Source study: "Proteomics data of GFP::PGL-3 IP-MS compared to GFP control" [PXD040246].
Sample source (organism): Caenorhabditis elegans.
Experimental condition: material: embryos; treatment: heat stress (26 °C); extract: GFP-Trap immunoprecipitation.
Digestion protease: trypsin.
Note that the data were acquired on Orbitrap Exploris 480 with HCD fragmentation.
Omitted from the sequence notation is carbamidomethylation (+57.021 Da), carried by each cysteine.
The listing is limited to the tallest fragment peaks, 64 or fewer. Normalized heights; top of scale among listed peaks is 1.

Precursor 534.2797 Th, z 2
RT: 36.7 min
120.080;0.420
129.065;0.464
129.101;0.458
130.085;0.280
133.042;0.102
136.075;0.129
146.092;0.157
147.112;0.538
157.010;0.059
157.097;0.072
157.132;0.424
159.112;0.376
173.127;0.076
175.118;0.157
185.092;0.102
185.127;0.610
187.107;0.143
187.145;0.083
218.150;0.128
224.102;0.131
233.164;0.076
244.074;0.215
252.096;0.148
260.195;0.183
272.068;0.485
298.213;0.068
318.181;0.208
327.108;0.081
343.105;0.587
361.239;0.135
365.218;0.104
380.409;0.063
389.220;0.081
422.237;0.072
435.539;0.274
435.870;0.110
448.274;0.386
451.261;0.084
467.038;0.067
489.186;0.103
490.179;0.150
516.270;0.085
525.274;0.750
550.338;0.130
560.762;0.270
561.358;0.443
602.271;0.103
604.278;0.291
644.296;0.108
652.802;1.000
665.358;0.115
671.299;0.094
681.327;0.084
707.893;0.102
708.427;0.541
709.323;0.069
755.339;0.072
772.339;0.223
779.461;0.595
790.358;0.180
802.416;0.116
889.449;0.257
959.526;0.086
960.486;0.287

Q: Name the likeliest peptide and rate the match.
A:
1. QCAFLSTIK | 99%

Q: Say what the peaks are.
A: {"immonium F": 120.080, "y1-H2O": 129.101, "y1-NH3": 130.085, "immonium C(cam)": 133.042, "y1": 147.112, "y2": 260.195, "b2-NH3": 272.068, "b3-NH3": 343.105, "y3": 361.239, "y4": 448.274, "b4-H2O": 489.186, "p-H2O²⁺": 525.274, "y5": 561.358, "b5-H2O": 602.271, "y6": 708.427, "y7": 779.461, "b7-H2O": 790.358}

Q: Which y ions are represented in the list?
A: y1, y2, y3, y4, y5, y6 and y7.